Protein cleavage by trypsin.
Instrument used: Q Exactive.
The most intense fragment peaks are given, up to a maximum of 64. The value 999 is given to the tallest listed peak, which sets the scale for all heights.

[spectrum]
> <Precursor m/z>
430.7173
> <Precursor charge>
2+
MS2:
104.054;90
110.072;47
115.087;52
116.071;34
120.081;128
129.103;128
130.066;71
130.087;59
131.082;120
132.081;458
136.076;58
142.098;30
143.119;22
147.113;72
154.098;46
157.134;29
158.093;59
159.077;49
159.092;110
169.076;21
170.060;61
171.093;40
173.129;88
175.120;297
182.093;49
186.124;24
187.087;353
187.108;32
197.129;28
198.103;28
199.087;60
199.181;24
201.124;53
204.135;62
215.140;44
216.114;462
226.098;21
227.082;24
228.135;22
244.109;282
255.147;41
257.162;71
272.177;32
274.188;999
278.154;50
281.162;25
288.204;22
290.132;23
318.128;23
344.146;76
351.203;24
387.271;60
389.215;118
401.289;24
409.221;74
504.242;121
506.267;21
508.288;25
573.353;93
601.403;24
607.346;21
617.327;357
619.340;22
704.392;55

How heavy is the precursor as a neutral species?
The value is 859.420 Da, the product of (m/z − 1.00728) and 2.

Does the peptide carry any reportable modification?
None to report.

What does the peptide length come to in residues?
A total of 7 residues.

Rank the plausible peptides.
GWLDDVR
P(correct): 99%

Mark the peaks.
y2 274.188, a2 216.114, y5 617.327, y1 175.120, b2 244.109, y4 504.242, y3 389.215, Imm-W 159.092, int(LDD) 344.146, y2-NH3 257.162, y1-NH3 158.093, b2-H2O 226.098